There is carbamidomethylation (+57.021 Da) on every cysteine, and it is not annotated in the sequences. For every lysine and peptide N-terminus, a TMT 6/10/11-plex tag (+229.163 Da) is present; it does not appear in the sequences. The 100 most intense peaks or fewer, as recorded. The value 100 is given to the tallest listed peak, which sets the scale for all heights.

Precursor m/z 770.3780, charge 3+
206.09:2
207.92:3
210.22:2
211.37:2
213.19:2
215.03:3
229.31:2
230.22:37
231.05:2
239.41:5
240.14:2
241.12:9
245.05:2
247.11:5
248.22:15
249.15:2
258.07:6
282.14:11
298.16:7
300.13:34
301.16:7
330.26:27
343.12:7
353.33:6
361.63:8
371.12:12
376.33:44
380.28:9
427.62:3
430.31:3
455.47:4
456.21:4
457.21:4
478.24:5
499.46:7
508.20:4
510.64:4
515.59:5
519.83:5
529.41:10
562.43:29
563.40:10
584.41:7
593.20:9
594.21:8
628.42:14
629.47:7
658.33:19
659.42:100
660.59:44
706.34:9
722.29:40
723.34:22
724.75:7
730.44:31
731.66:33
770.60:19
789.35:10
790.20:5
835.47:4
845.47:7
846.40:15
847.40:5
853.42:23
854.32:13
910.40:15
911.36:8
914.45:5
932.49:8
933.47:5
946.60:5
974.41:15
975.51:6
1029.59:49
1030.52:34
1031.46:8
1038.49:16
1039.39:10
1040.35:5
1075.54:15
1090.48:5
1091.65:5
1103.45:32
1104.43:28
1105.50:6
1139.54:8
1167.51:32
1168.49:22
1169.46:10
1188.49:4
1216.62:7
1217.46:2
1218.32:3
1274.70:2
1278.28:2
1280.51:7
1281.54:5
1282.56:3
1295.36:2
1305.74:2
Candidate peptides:
1. TM(+15.99)DEMGQEIPSDAPWK (99%)
Mods: oxidation on M2; Formula: C94[13C]8H159N21[15N]2O33S2; Backbone bonds with an ion: 14 of 15; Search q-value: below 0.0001; Source protein: Amine oxidase [flavin-containing] B (Maob, Q8BW75); Organism: Mus musculus; Observed mass: 2308.112 Da
Matched peaks: 330.26 is y3^2+, 376.33 is y1, 478.24 is b2, 562.43 is y2, 563.40 is y2 isotope, 584.41 is b8^2+, 593.20 is b3, 659.42 is y3, 660.59 is y3 isotope, 722.29 is b4, 723.34 is b4 isotope, 730.44 is y4, 835.47 is b5-H2O, 845.47 is y5, 853.42 is b5, 854.32 is b5 isotope, 910.40 is b6, 911.36 is b6 isotope, 932.49 is y6, 933.47 is y6 isotope, 1029.59 is y7, 1030.52 is y7 isotope, 1038.49 is b7, 1039.39 is b7 isotope, 1167.51 is b8, 1168.49 is b8 isotope, 1280.51 is b9, 1281.54 is b9 isotope

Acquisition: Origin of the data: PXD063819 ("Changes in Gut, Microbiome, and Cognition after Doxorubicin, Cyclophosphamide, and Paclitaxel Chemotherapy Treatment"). Material from Mus musculus was analysed. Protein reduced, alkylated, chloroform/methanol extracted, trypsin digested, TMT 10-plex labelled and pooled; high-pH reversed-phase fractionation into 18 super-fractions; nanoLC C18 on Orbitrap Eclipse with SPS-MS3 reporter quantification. Digestion protease: trypsin. Spectra were acquired on Orbitrap Eclipse. Fragment masses are of low resolution, good to about 0.5 m/z.